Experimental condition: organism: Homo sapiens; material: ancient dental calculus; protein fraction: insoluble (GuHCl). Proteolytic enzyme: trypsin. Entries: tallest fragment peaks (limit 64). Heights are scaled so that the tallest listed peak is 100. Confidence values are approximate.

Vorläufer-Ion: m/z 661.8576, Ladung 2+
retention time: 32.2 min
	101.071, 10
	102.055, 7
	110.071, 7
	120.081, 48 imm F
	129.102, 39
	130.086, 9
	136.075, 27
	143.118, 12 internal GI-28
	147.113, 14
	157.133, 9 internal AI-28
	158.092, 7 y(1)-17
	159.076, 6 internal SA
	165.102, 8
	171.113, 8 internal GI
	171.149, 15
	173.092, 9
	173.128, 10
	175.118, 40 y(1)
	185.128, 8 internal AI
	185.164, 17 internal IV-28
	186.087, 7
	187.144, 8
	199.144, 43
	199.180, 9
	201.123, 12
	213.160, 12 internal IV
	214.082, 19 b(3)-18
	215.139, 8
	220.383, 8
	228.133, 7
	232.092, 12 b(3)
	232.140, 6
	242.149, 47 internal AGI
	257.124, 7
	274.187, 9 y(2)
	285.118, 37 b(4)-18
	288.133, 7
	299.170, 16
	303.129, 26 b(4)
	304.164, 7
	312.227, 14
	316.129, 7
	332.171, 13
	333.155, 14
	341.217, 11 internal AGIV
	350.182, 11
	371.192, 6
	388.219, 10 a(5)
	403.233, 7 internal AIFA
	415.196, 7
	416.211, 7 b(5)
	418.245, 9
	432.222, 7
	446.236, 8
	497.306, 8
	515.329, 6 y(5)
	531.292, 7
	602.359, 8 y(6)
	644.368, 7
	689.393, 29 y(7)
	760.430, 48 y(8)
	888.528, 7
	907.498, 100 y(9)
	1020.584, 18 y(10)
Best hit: SGSAIFASSAGIVR
Probability correct: 99%
Molecular formula: C57H95N17O19; Calculated monoisotopic mass: 1321.6990 Da; Bond coverage: 9 of 13; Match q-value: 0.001